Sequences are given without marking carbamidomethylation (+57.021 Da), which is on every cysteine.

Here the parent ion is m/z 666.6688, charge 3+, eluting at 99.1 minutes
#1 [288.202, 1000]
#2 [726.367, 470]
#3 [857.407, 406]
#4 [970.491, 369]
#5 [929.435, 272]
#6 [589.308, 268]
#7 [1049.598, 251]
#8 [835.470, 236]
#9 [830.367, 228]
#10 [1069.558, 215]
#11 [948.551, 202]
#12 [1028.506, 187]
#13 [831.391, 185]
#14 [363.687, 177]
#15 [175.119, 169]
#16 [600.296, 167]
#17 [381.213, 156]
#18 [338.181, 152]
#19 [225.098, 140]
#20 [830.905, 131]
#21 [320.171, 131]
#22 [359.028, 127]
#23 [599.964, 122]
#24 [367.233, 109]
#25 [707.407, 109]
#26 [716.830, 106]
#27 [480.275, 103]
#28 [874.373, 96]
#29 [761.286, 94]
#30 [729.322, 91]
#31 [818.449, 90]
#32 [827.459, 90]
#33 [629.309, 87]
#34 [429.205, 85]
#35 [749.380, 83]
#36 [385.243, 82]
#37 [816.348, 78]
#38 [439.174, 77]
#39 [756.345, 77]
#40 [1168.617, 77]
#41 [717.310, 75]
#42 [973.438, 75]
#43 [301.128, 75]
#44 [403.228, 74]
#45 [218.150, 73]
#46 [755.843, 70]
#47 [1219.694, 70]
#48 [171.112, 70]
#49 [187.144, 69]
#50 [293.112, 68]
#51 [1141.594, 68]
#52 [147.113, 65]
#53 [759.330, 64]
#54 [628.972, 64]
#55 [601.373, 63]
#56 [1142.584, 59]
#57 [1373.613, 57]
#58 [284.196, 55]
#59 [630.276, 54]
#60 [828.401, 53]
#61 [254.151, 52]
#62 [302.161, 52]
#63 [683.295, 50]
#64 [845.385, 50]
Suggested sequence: ISHYEEAVVLMHWDLR - very strong
PTMs: none
Calculated monoisotopic mass: 1996.9829 Da
Mass error: +0.8 ppm
Bond coverage: 14 of 15
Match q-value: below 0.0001
From protein: Metal-dependent carboxypeptidase (BATR1942_08895, A0ABN3ZD92)
Position in protein: 17-32
Taxon: Bacillus atrophaeus
Observed mass: 1996.985 Da
Stretches of unproven order: none
Peak annotations:
288.202 → y2
726.367 → y5
857.407 → y6
970.491 → y7
929.435 → b8
589.308 → y4
830.367 → b7
1069.558 → y8
1028.506 → b9
363.687 → y5++
175.119 → y1
600.296 → y14+++ M+1
338.181 → b3
225.098 → internal SH
830.905 → y13++
320.171 → b3-H2O
599.964 → y14+++
629.309 → y15+++ M+1
429.205 → y6++
749.380 → y12++
439.174 → internal HWD
1168.617 → y9
301.128 → internal HY
403.228 → y3
171.112 → internal AV
293.112 → internal YE
1141.594 → b10
759.330 → b6
628.972 → y15+++

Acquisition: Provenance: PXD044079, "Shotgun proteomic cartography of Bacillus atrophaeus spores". The sample comes from Bacillus atrophaeus ATCC 9372. Sample details: strain: ATCC 9372; material: spores; extract: SDS-PAGE single band, trypsin digest. The protein sample was treated with trypsin for digestion. Instrument for these spectra: Q Exactive HF.